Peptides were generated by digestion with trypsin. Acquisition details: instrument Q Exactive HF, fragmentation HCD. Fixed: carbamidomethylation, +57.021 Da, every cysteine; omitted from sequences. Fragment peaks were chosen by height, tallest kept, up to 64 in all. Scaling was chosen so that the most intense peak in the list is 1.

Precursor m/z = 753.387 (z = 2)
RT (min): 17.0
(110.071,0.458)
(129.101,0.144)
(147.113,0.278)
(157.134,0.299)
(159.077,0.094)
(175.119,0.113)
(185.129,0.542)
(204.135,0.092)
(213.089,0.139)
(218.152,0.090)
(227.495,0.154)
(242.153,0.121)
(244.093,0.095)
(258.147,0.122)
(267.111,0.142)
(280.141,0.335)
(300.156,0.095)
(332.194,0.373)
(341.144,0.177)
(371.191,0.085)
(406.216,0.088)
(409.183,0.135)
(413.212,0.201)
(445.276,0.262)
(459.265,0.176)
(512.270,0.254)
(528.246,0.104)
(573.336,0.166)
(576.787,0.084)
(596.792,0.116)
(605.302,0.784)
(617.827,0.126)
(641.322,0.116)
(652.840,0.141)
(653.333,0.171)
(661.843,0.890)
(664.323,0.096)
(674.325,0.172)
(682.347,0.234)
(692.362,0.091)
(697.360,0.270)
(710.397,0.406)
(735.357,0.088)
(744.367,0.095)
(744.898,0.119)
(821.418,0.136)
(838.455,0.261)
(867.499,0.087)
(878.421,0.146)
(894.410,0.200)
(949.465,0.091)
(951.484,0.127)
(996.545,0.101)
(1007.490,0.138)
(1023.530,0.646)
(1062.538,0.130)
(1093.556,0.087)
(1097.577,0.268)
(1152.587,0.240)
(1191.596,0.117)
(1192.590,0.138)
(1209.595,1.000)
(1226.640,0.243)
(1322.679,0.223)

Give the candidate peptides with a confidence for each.
AAHETEIILDHEK
Conf.: 99%
Alternative assignments: none in contention

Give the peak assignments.
* 1209.595 = y10-NH3
* 605.302 = y10-NH3++
* 110.071 = immonium H
* 280.141 = b3
* 147.113 = y1
* 1097.577 = y9
* 1226.640 = y10
* 682.347 = y11++
* 413.212 = y3
* 129.101 = y1-H2O
* 409.183 = b4
* 258.147 = y2-H2O
* 641.322 = y5
* 528.246 = y4
* 996.545 = y8
* 744.367 = parent-H2O++
* 867.499 = y7
* 1093.556 = b10
Looks chimeric with: LAIGEGQQHQLGGAK/2 at m/z 753.90, with b2 185.129, y2 218.152, y4 332.194, y5 445.276, y6 573.336, y7 710.397, y8 838.455, y10 1023.530, b10 1062.538, y13 1322.679